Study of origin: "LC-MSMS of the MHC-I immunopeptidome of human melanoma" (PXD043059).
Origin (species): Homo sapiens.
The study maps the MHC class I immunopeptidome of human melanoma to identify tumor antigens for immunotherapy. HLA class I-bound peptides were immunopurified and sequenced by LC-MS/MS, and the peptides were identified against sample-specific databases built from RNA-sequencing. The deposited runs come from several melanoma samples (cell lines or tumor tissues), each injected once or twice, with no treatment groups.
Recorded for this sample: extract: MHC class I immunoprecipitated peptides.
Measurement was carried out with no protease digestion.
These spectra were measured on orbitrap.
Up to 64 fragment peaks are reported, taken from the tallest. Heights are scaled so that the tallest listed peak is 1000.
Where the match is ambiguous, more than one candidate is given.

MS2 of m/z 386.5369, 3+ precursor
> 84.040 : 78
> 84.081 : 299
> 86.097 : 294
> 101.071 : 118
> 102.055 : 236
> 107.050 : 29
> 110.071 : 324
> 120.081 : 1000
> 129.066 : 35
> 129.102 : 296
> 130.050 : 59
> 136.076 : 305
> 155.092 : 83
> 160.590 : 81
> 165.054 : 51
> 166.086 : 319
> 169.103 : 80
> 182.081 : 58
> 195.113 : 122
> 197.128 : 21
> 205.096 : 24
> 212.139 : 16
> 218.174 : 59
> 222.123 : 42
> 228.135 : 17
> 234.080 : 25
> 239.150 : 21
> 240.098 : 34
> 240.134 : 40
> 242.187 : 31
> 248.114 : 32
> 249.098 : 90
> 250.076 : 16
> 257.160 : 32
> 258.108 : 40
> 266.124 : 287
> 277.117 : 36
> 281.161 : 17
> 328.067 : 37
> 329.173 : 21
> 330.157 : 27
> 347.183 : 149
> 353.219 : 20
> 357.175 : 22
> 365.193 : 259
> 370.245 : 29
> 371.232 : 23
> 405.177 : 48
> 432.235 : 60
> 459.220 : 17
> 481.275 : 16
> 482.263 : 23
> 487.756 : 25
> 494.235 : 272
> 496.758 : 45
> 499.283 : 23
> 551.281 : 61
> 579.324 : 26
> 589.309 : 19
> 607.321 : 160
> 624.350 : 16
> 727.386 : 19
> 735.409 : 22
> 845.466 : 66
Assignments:
  120.081 Imm-F
  110.071 Imm-H
  166.086 y1+
  84.081 Imm-K-NH3
  86.097 Imm-L/I
  266.124 b2+
  494.235 b4+
  365.193 b3+
  102.055 Imm-E
  607.321 b5+
  347.183 b3-H2O+
  101.071 Imm-Q
  249.098 b2-NH3+
  845.466 b7-H2O+
  551.281 y4+
  432.235 b7++
  405.177 y3-H2O+
  496.758 b8++
  258.108 int(QE)
  277.117 y2-H2O+
  240.098 int(QE-H2O)
  248.114 b2-H2O+
  257.160 int(KQ)
  242.187 int(IK)
  370.245 int(IKQ)
  579.324 a5+
  487.756 b8-H2O++
  499.283 int(EIKQ)
  357.175 int(QVE)
  735.409 b6+
  589.309 b5-H2O+
  228.135 int(QV)
Plausible peptides:
  HQVEIKQEF, near certain
PTMs: none; Precursor error: +1.0 ppm; Bonds covered: 7 of 8